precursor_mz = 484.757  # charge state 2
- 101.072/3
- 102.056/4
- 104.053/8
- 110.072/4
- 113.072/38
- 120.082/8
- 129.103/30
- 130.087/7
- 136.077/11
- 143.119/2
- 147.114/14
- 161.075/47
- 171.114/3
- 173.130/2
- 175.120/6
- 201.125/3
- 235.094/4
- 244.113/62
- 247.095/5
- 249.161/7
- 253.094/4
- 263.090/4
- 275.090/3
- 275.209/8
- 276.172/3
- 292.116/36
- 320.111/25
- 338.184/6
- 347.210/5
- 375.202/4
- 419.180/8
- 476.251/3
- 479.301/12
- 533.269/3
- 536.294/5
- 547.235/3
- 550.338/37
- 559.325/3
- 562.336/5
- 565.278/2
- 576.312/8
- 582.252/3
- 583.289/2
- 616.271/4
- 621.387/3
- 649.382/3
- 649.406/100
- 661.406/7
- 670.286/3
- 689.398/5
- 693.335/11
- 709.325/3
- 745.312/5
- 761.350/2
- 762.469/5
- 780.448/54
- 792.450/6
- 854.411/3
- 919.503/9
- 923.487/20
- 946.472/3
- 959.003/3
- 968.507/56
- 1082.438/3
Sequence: (+57.02)-MMVAGFKK 65%; or M(+57.02)MVAGFKK 25%
Positional isomers that this scan does not fully resolve.
Protein match: Heterogeneous nuclear ribonucleoprotein U (HNRNPU, Q00839)
Protein's organism: Homo sapiens
Measured neutral mass: 967.499 Da
Identified fragments (top candidate): 104.05: M immonium, 120.08: F immonium, 129.10: y1-18, 130.09: y1-17, 143.12: int. VA-28, 147.11: y1, 161.08: a1, 171.11: int. VA, 275.21: y2, 276.17: int. FK, 292.12: a2, 320.11: b2, 375.20: int. VAGF, 419.18: b3, 479.30: y4, 547.24: b5, 550.34: y5, 649.41: y6, 780.45: y7, 968.51: precursor

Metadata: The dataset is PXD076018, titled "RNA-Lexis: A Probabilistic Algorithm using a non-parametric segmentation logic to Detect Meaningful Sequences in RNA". Sample source (organism): Homo sapiens. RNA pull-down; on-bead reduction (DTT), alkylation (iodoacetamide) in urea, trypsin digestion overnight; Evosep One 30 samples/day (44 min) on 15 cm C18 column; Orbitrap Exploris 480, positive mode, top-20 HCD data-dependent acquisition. Cleaved with trypsin. These spectra were measured on Orbitrap Exploris 480. Multiply charged fragments may be listed at their singly charged m/z, since the data were charge-deconvoluted.